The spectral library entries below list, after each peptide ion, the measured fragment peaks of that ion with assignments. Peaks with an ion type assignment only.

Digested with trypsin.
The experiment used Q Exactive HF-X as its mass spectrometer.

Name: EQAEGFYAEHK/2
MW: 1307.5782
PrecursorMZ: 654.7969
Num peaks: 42
102.055 25 a1
110.071 20 immonium H
120.081 8 immonium F
129.102 16 y1-H2O
130.086 9 y1-NH3
136.075 13 immonium Y
147.112 14 y1
173.092 9 internal AE-CO
187.071 3 internal EG
200.101 3 internal QA
201.086 25 internal AE
230.113 3 a2
240.097 100 b2-H2O
249.097 5 internal EH-H2O
258.108 45 b2
266.160 25 y2-H2O
267.108 8 internal EH
284.171 55 y2
311.134 53 b3-H2O
329.144 6 b3
334.139 3 internal EGF
338.144 6 internal AEH
368.158 3 internal GFY
395.202 13 y3-H2O
413.217 12 y3
426.203 4 y7(2+)
440.176 5 b4-H2O
466.238 3 y4-H2O
481.720 10 y8-H2O(2+)
484.250 25 y4
497.198 10 b5-H2O
501.208 6 internal YAEH
581.264 3 y10-H2O(2+)
581.766 5 y10-H2O(2+) M+1
629.302 4 y5-H2O
645.791 3 precursor-H2O(2+)
647.312 31 y5
794.381 14 y6
851.402 60 y7
980.438 26 y8
1033.467 5 y9-H2O
1051.482 46 y9
How sure: almost certain, 99%

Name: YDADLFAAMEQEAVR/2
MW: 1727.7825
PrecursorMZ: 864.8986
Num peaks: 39
101.071 2 immonium Q
120.080 13 immonium F
136.075 52 immonium Y
159.076 3 internal DA-CO
171.112 3 internal AV
175.118 28 y1
187.071 8 internal DA
201.123 8 internal DL-CO
219.112 3 internal FA
229.118 8 internal DL
233.165 3 internal LF-CO
251.102 16 a2
258.108 4 internal EQ
261.158 7 internal LF
274.185 3 y2
279.096 49 b2
300.154 13 internal ADL
302.096 34 internal DAD
332.122 3 b3-H2O
332.196 3 internal LFA
345.223 14 y3
350.133 15 b3
376.185 5 internal DLF
415.178 12 internal DADL
447.150 6 b4-H2O
447.218 5 internal ADLF
465.159 36 b4
474.263 9 y4
550.245 11 a5
578.240 8 b5
585.296 4 y5-NH3
602.325 21 y5
731.371 24 y6
862.406 44 y7
933.440 72 y8
1004.477 100 y9
1151.546 88 y10
1264.623 16 y11
1450.681 6 y13
How sure: almost certain, 99%

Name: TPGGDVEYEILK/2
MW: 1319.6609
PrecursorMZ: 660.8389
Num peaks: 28
102.055 25 immonium E
129.102 87 y1-H2O
130.086 48 y1-NH3
136.075 100 immonium Y
147.112 96 y1
171.112 71 a2
199.107 32 b2
212.102 16 internal PGG
228.134 16 a3
238.118 11 b3-H2O
242.185 11 y2-H2O
260.195 46 y2
327.129 36 internal PGGD
344.145 18 internal DVE
373.280 16 y3
422.154 22 internal EYE
428.177 10 b5
502.320 12 y4
509.234 12 b6-H2O
553.265 12 y10-NH3(2+)
555.239 18 internal PGGDVE
610.311 81 y11(2+)
665.380 20 y5
794.420 24 y6
893.491 23 y7
948.397 12 b9
1065.533 27 y9
1122.562 64 y10
How sure: almost certain, 99%